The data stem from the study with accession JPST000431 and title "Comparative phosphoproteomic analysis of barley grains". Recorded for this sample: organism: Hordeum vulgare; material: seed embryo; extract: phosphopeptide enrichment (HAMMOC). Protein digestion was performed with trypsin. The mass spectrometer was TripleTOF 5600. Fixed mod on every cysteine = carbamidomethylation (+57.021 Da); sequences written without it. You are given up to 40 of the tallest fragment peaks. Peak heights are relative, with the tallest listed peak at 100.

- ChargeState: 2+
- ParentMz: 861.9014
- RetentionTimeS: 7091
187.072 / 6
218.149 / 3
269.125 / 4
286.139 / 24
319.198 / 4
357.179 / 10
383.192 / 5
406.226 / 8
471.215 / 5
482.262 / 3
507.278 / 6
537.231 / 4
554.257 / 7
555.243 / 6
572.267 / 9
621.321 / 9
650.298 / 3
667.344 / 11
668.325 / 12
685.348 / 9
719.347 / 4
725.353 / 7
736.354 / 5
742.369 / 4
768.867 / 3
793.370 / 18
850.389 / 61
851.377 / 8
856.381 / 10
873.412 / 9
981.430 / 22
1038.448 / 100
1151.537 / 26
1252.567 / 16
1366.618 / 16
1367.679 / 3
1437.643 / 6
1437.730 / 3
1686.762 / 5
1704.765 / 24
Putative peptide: DAVANTLGMGGDNTSTAK
Confidence: very likely, 90%
Other candidates: DAVANTLGMGGDNTSATK (long shot, 10%)
The fragments do not clearly separate these candidates.
Theoretical neutral mass: 1721.7890 Da
Precursor error: -0.5 ppm
Matched intensity: 87%
Labelled peaks (first sequence): 187.072 is b2 | 218.149 is y2 | 286.139 is b3 | 319.198 is y3 | 357.179 is b4 | 406.226 is y4 | 471.215 is b5 | 507.278 is y5 | 554.257 is b6-H2O | 555.243 is b6-NH3 | 572.267 is b6 | 621.321 is y6 | 667.344 is b7-H2O | 668.325 is b7-NH3 | 685.348 is b7 | 719.347 is y15++ | 725.353 is b8-NH3 | 736.354 is y7 | 742.369 is b8 | 768.867 is y16++ | 793.370 is y8 | 850.389 is y9 | 856.381 is b9-NH3 | 873.412 is b9 | 981.430 is y10 | 1038.448 is y11 | 1151.537 is y12 | 1252.567 is y13 | 1366.618 is y14 | 1437.643 is y15